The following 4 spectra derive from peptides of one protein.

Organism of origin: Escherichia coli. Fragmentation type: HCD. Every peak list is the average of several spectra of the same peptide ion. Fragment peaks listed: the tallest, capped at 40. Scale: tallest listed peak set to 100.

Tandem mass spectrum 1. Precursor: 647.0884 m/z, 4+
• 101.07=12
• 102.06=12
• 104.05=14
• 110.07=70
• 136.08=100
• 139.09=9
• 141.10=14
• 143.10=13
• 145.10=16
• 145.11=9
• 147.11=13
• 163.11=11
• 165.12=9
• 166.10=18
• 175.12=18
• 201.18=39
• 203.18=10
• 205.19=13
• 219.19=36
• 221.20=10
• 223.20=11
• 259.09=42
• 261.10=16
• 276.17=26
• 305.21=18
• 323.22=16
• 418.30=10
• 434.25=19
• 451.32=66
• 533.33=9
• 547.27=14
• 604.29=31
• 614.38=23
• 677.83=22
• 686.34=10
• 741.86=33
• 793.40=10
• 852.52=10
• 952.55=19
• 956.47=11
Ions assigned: 451.32 (y1 +K[+304.2054]); 614.38 (y2 +Y); 434.25 (b1 +[+304.2054]-E); 533.33 (b2 +V); 793.40 (b4 +ME); 956.47 (b5 +Y); 547.27 (b6²⁺ +H); 604.29 (b7²⁺ +N); 677.83 (b8²⁺ +F); 741.86 (b9²⁺ +Q); 101.07 (immonium Q); 102.06 (immonium E); 104.05 (immonium M); 110.07 (immonium H); 136.08 (immonium Y); 305.21 (intact tag)
Rank 1: [+304.2054]-EVMEYHNFQLVNYYK[+304.2054] (prob. 0.99)

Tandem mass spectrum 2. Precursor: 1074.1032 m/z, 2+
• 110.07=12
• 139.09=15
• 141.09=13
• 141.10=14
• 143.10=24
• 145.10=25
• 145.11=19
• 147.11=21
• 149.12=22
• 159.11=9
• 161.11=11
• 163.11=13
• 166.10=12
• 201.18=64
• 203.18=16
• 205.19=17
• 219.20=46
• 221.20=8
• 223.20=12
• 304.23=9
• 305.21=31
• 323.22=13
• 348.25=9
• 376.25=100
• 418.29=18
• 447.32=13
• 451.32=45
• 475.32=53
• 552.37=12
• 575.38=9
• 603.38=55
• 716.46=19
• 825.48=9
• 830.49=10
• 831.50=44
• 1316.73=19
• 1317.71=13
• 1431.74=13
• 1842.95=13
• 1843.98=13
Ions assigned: 451.32 (y1 +K[+304.2054]); 552.37 (y2 +T); 825.48 (y4 +C[+57.0215]L); 1316.73 (y9); 1431.74 (y10 +N[+0.9840]); 376.25 (b1 +[+304.2054]-A); 475.32 (b2 +V); 603.38 (b3 +Q); 716.46 (b4 +L); 831.50 (b5 +N[+0.9840]); 348.25 (a1); 447.32 (a2); 575.38 (a3); 305.21 (intact tag)
Rank 1: [+304.2054]-AVQLN[+0.9840]SLSGFC[+57.0215]LTK[+304.2054] (prob. 0.99)

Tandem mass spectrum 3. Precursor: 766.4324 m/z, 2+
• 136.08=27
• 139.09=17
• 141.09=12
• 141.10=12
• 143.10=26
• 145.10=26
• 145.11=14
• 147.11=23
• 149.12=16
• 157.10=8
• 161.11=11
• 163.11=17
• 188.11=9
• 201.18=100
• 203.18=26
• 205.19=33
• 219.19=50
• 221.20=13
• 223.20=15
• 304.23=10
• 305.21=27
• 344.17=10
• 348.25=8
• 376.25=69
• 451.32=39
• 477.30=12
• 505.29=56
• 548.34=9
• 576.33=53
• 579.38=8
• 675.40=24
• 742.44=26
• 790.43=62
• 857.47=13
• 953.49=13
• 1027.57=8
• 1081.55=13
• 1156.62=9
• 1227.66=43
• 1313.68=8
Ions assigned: 451.32 (y1 +K[+304.2054]); 579.38 (y2 +Q); 742.44 (y3 +Y); 857.47 (y4 +D); 1027.57 (y6 +AV); 1156.62 (y7 +E); 376.25 (b1 +[+304.2054]-A); 505.29 (b2 +E); 576.33 (b3 +A); 675.40 (b4 +V); 790.43 (b5 +D); 953.49 (b6 +Y); 1081.55 (b7 +Q); 348.25 (a1); 477.30 (a2); 548.34 (a3); 136.08 (immonium Y); 305.21 (intact tag)
Rank 1: [+304.2054]-AEAVDYQK[+304.2054] (prob. 0.99)

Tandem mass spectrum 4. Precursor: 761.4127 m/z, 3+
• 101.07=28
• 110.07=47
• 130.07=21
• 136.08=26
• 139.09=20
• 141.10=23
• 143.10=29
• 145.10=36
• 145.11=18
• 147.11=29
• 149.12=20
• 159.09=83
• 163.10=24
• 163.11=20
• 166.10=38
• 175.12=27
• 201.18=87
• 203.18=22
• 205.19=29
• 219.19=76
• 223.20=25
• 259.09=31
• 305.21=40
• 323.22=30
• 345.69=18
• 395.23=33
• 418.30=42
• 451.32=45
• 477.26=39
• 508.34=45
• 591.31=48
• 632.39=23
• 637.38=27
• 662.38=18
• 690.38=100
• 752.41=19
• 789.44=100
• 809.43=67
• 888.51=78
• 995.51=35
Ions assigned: 451.32 (y1 +K[+304.2054]); 508.34 (y2 +G); 637.38 (y3 +E); 752.41 (y4 +D); 809.43 (y5 +G); 995.51 (y6 +W); 477.26 (b2 +[+304.2054]-GN[+0.9840]); 591.31 (b3 +N); 690.38 (b4 +V); 789.44 (b5 +V); 888.51 (b6 +V); 662.38 (a4); 101.07 (immonium Q); 159.09 (immonium W); 305.21 (intact tag)
Rank 1: [+304.2054]-GN[+0.9840]NVVVLGTQWGDEGK[+304.2054] (prob. 0.90); [+304.2054]-GNN[+0.9840]VVVLGTQWGDEGK[+304.2054] (prob. 0.05)
Positional isomers that this scan does not fully resolve.

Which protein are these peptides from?
Adenylosuccinate synthetase (purA, P0A7D4).

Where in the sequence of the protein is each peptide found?
GNNVVVLGTQWGDEGK (2-17), EVMEYHNFQLVNYYK (164-178), AEAVDYQK (179-186), AVQLNSLSGFCLTK (319-332).

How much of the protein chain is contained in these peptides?
The peptides cover 53 of the 432 residues, i.e. 12%.